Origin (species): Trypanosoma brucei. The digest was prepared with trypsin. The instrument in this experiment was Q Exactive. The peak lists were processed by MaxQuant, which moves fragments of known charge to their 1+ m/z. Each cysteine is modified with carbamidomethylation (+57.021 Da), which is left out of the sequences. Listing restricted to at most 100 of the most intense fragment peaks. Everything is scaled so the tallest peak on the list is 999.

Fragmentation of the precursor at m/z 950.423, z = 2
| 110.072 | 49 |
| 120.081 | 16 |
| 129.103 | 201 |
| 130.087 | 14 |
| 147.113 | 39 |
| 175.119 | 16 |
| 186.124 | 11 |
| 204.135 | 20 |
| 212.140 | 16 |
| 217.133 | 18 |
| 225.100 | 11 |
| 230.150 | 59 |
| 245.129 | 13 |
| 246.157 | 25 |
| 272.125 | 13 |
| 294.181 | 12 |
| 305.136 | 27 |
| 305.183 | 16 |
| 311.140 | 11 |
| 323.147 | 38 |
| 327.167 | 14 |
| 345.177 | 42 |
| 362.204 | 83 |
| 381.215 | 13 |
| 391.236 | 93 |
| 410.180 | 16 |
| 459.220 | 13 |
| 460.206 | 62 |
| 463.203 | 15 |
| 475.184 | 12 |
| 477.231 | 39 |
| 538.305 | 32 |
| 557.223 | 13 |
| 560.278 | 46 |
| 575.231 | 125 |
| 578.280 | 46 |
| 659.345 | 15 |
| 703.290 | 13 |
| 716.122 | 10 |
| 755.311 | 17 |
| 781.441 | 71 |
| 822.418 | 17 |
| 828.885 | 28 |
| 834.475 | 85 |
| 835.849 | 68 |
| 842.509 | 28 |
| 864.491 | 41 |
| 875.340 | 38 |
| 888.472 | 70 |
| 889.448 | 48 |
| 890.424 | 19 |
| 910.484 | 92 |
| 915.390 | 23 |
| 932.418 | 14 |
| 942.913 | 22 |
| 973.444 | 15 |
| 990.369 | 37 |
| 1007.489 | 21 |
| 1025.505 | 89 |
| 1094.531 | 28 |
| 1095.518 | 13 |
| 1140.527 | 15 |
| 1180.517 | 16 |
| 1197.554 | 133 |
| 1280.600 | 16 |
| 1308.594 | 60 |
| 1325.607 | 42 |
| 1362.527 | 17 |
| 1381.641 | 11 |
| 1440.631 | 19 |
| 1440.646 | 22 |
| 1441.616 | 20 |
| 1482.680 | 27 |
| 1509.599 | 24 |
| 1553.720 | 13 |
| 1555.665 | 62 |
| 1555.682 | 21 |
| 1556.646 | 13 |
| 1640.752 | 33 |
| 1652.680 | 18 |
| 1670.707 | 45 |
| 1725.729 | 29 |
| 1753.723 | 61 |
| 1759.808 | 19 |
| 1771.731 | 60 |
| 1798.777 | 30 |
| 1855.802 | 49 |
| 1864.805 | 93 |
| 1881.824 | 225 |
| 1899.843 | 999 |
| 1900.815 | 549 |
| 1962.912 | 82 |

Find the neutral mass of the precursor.
Applying (m/z − 1.00728) × 2 yields 1898.831 Da.

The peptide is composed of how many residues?
The peptide is 16 residues long.

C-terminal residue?
That is lysine (K).

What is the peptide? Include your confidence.
TKDDDQGDDESRFPFK
How sure: very strong
Other contenders: none close

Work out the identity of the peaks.
120.081	Imm-F
129.103	y(1)-H2O
130.087	y(1)-NH3
147.113	y(1)
212.140	b(2)-H2O
230.150	b(2)
294.181	y(2)
327.167	b(3)-H2O
345.177	b(3)
391.236	y(3)
460.206	b(4)
538.305	y(4)
557.223	b(5)-H2O
575.231	b(5)
703.290	b(6)
755.311	b(13)²⁺
781.441	y(6)
835.849	y(14)²⁺
875.340	b(8)
910.484	y(7)
990.369	b(9)
1007.489	y(8)-H2O
1025.505	y(8)
1140.527	y(9)
1180.517	y(10)-NH3
1197.554	y(10)
1308.594	y(11)-NH3
1325.607	y(11)
1362.527	b(12)
1440.646	y(12)
1509.599	b(13)
1555.665	y(13)
1652.680	y(14)-H2O
1670.707	y(14)
1725.729	a(15)
1753.723	b(15)
1798.777	y(15)
1899.843	precursor